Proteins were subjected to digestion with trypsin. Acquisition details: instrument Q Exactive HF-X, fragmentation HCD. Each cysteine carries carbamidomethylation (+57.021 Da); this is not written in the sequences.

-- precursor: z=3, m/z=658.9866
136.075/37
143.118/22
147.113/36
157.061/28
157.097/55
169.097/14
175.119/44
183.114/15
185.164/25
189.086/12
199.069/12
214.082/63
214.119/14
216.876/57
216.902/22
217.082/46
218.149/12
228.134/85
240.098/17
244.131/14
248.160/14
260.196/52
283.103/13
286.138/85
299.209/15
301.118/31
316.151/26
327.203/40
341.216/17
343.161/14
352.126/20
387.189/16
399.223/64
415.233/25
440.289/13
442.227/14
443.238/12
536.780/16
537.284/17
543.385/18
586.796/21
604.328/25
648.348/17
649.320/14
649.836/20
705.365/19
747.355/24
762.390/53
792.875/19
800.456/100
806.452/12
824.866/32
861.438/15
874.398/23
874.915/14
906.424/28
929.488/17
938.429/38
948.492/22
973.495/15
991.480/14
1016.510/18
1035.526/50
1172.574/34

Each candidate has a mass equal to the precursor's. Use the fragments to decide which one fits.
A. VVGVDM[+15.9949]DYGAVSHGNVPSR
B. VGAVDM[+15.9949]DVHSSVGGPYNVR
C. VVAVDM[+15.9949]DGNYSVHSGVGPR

Option: B; peptide: VGAVDM[+15.9949]DVHSSVGGPYNVR. The b and y ion matches total 2 for A, 15 for B and 4 for C.

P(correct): 99%
Annotation: 136.08 immonium Y, 157.10 b2, 175.12 y1, 214.12 int VGG, 228.13 b3, 244.13 int SVG, 286.14 int AVD, 299.21 a4, 327.20 b4, 343.16 int GAVD, 442.23 b5, 586.80 y11++, 648.35 y5, 705.37 y6, 762.39 y7, 792.88 y15-CH4SO++, 824.87 y15++, 874.40 y16++, 938.43 y18++, 948.49 y9, 1035.53 y10, 1172.57 y11